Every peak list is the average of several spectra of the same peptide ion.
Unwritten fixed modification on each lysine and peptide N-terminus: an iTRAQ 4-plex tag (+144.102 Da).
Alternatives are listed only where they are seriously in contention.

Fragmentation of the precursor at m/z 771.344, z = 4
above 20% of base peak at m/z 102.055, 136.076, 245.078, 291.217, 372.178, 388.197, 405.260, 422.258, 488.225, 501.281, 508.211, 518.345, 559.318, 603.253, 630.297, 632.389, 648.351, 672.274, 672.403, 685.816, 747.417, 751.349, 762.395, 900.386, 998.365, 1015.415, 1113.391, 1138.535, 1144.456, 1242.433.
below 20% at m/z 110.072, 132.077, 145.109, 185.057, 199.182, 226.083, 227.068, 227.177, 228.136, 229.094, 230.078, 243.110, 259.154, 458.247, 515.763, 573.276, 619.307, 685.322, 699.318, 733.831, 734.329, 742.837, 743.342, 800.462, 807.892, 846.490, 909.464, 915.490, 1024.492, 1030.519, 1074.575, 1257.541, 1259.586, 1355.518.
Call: NNDDS[Phospho]VEDELLLNQNDDDQLHMK
How sure: near certain
Mods: phosphorylation on S5
Cleavages seen: 18 of 22
Residues whose order the peaks leave open: N2-D3, S5-E7, N13-Q14
Peak assignments:
  291.22 y1
  422.26 y2
  559.32 y3
  672.40 y4
  800.46 y5
  915.49 y6
  458.25 y6(2+)
  1030.52 y7
  515.76 y7(2+)
  573.28 y8(2+)
  1259.59 y9
  630.30 y9(2+)
  751.35 y11(2+)
  807.89 y12(2+)
  259.15 b1
  488.23 b3
  603.25 b4
  998.37 b7
  1113.39 b8
  1242.43 b9
  1355.52 b10
  685.32 y10-H2O(2+)
  685.82 y10-NH3(2+)
  742.84 y11-NH3(2+)
  672.27 b5-H3PO4
  900.39 b7-H3PO4
  1015.42 b8-H3PO4
  1144.46 b9-H3PO4
  1257.54 b10-H3PO4
  199.18 int LL-CO
  227.07 int ED-H2O
  227.18 int LL
  228.14 int LN
  230.08 int ND
  243.11 int NQ
  245.08 int ED
  102.06 imm. E
  110.07 imm. H
  145.11 intact tag
  743.34 y11-NH3(2+)+i

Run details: organism=Plasmodium falciparum. Method used for fragmentation: HCD.